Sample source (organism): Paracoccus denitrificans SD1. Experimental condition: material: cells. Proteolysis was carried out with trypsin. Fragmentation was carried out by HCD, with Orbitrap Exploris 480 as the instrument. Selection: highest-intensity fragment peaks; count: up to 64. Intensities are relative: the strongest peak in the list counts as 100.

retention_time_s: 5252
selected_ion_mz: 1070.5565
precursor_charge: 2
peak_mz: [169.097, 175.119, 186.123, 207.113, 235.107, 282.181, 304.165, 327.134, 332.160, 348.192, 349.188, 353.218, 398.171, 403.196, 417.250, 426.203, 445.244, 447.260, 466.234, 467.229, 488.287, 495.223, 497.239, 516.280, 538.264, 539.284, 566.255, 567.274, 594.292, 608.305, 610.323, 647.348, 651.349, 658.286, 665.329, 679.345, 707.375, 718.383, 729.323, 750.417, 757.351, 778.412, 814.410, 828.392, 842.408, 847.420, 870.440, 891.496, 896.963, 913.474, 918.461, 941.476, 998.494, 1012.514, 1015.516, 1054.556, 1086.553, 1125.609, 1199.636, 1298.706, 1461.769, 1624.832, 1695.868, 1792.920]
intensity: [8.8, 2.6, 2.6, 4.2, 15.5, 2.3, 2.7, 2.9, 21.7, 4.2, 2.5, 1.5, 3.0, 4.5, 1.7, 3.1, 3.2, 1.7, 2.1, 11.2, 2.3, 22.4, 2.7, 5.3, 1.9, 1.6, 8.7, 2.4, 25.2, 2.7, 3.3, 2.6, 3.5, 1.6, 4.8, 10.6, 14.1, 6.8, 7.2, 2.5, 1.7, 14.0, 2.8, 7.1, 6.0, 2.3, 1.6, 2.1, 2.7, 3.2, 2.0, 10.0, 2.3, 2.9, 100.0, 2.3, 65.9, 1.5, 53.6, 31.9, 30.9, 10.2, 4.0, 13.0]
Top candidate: YALPAYYVIAPAEASSNLAR 99%
Modified residues: none | Explained intensity: 84% | Cleavages seen: 14 of 19
Peak assignments: 1015.516 = y10, 1086.553 = y11, 1199.636 = y12, 1298.706 = y13, 1461.769 = y14, 594.292 = int(PAYYV), 495.223 = int(PAYY), 332.160 = int(PAY), 235.107 = b2, 707.375 = int(PAYYVI), 1792.920 = y17, 679.345 = b6, 1624.832 = y15, 941.476 = b8, 169.097 = int(PA), 718.383 = y7, 842.408 = b7, 516.280 = b5, 207.113 = a2, 348.192 = b3, 1695.868 = y16, 651.349 = a6, 445.244 = b4, 426.203 = int(YYV), 398.171 = int(AYY), 327.134 = int(YY), 814.410 = a7, 896.963 = y17²⁺, 497.239 = int(AYYV), 175.119 = y1, 647.348 = y6, 998.494 = y10-NH3, 847.420 = y8, 282.181 = int(ALP), 1054.556 = b9, 488.287 = a5, 918.461 = y9, 417.250 = a4, 447.260 = int(YVIA), 539.284 = int(YYVI), 353.218 = int(ALPA)